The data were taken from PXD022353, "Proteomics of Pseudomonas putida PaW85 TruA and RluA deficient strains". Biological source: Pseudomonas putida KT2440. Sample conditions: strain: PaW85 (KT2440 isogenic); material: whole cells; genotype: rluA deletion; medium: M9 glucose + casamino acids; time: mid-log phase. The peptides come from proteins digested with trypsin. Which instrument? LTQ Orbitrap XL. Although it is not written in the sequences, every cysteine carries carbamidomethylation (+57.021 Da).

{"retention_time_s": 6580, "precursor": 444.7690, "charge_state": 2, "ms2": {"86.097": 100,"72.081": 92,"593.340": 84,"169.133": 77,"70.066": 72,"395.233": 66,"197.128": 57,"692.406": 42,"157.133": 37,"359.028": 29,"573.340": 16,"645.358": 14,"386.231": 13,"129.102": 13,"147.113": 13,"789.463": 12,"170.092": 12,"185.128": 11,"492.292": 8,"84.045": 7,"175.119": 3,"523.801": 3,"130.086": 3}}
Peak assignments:
m/z 70.066: imm P
m/z 72.081: imm V
m/z 86.097: imm L/I
m/z 169.133: a2+
m/z 175.119: y1+
m/z 197.128: b2+
m/z 386.231: y7-H2O++
m/z 395.233: y7++
m/z 492.292: y4+
m/z 593.340: y5+
m/z 692.406: y6+
m/z 789.463: y7+
Proposed sequence: VPVTFIGR (high, 99%)
Mods: none | Chemical formula: C42H69N11O10 | Precursor mass error: +0.6 ppm | Share of listed intensity explained: 80% | Cleavages seen: 5 of 7 | Neutral mass: 887.523 Da